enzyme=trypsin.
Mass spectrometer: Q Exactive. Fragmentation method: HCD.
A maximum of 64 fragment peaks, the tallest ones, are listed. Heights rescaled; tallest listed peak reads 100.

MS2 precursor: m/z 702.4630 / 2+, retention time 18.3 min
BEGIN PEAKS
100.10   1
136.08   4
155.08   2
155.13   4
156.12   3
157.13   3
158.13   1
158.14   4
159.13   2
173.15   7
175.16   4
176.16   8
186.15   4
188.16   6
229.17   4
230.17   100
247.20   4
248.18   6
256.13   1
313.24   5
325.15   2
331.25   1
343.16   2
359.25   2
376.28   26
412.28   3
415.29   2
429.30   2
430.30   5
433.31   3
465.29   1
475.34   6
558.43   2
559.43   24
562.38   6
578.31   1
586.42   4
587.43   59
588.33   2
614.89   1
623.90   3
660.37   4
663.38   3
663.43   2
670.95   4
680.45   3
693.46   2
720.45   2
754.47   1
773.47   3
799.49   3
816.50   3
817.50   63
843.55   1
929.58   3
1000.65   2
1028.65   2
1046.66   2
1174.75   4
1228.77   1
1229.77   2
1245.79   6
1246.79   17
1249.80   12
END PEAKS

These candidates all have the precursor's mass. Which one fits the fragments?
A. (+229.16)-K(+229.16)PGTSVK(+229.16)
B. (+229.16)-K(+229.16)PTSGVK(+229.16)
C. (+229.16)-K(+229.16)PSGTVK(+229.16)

The answer is A. Per candidate, the matched b and y ions number 10 for A, 8 for B and 8 for C.

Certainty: 0.99
What each peak is:
376.28  y1+
475.34  y2+
562.38  y3+
663.43  y4+
720.45  y5+
817.50  y6+
587.43  b1+
929.58  b5+
465.29  b5++
1028.65  b6+
359.25  y1-NH3+
799.49  y6-H2O+
559.43  a1+
1000.65  a6+
693.46  prec-H2O++
155.08  PG internal
256.13  PGT internal
343.16  PGTS internal
230.17  tag ion